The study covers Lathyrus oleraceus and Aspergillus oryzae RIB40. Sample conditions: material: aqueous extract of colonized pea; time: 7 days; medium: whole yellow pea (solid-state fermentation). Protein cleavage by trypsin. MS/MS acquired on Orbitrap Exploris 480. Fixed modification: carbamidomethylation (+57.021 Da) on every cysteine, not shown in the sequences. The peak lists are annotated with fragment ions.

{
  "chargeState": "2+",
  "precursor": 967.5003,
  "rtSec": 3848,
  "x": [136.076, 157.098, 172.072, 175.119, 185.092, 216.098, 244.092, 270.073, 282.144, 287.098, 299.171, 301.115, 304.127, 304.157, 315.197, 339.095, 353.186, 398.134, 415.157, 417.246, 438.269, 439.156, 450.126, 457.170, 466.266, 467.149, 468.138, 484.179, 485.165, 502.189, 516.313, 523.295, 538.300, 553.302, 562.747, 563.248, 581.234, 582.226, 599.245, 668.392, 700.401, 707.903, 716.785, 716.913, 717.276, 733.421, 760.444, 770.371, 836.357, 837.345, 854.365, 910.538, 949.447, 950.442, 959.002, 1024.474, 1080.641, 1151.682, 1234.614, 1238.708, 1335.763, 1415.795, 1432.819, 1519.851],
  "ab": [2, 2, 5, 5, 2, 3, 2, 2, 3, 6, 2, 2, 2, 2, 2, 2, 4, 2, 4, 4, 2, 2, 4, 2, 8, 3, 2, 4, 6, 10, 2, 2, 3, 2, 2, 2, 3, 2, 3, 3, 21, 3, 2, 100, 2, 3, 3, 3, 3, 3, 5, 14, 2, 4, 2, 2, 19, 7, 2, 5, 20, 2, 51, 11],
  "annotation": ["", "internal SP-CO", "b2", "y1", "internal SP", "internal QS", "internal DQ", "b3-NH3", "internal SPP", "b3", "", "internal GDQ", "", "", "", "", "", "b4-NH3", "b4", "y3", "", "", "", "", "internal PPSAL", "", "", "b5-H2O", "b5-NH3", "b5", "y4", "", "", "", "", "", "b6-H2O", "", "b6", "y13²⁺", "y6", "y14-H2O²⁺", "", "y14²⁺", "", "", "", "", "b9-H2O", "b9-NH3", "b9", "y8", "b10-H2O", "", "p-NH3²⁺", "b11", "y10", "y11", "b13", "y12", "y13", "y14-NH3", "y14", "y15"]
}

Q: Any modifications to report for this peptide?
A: Nope.

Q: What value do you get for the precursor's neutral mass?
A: The m/z less the proton mass (1.00728), all multiplied by 2, is 1932.986 Da.

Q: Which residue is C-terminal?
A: Arginine (R)

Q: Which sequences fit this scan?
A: NGDQSPPSALGPLPSVIER
Est. probability: 0.99

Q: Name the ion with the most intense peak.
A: m/z 716.913 is assigned as y14²⁺, that is, the last 14 residues (PPSALGPLPSVIER), charge 2+.

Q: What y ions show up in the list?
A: y1, y3, y4, y6, y8, y10, y11, y12, y13, y14 and y15.

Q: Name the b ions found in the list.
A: b2, b3, b4, b5, b6, b9, b11 and b13.